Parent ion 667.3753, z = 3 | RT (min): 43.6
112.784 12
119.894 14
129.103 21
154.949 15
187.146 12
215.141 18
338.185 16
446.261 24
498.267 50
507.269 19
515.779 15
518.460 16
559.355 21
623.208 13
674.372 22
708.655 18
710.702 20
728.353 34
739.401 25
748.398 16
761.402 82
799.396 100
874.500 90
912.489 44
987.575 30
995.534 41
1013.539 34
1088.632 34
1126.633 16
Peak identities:
446.261  y4
559.355  y5
674.372  y6
761.402  y7
874.500  y8
987.575  y9
1088.632  y10
728.353  b7
799.396  b8
912.489  b9
1013.539  b10
507.269  b10++
129.103  y1-H2O
995.534  b10-H2O
498.267  b10-H2O++
187.146  int IT-CO
215.141  int IT
Assignment: KGQDLDAAITLISDLGIEK
How sure: 99%
PTMs: none | Error: +10.2 ppm | Explained intensity: 77% | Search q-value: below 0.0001 | Protein match: Glycosyl transferase family 1 domain-containing protein (C3Y92_20090, A0A4P6HVN2) | Location: 71-89

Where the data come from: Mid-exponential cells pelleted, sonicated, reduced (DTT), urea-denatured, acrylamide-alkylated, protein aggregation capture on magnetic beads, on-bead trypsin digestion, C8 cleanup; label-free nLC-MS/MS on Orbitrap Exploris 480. Recorded for this sample: material: cells; genotype: wild type; treatment: electron donor: ethanol; dose: 20 mM; medium: sulfate basal medium with cobalt and vitamin B12; time: mid-exponential phase. The peptides come from proteins digested with trypsin. Measured on Orbitrap Exploris 480 (HCD).